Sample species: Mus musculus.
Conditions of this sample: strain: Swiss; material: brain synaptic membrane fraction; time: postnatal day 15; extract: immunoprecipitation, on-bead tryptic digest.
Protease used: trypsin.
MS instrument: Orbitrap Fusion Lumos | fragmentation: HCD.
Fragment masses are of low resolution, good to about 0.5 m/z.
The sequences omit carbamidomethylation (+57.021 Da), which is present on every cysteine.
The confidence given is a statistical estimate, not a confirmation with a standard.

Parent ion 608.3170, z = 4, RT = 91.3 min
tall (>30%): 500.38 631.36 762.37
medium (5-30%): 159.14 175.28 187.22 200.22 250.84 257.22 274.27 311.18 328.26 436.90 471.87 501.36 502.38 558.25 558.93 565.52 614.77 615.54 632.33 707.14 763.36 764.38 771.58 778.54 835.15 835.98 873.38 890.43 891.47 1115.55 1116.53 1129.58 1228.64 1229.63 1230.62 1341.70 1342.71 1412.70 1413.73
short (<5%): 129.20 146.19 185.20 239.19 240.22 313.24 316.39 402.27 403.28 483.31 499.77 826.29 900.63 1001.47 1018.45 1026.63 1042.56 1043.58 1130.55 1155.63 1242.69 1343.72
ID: VSNTLESRLDLIAQQMMPEVR [99%]
Modifications: none; Elemental formula: C102H176N30O34S2; Calculated mass: 2429.2407 Da; Mass error: -0.7 ppm; Explained intensity: 72%; Backbone bonds with an ion: 12 of 20; Protein: V-type proton ATPase subunit E 1 (Atp6v1e1, P50518); Position in protein: 192-212; Observed mass: 2429.239 Da
Labelled peaks:
y(4) 500.38
y(5) 631.36
y(6) 762.37
y(4) 13C 501.36
b(11) 1228.64
y(4)^2 250.84
b(11)^2 614.77
y(2) 274.27
y(7) 890.43
y(6) 13C 763.36
y(5) 13C 632.33
b(11) 13C 1229.63
b(15)^2 835.15
b(12) 1341.70
y(7) 13C 891.47
b(10)^2 558.25
b(12) 13C 1342.71
b(13)^2 707.14
b(2) 187.22
b(10) 1115.55
y(2)-NH3 257.22
b(10) 13C 1116.53
a(2) 159.14
y(7)-NH3 873.38
y(5)^2 316.39
y(4)-NH3 483.31
b(16)^2 900.63
y(3) 403.28
y(8)-NH3 1001.47
b(4) 402.27
y(8) 1018.45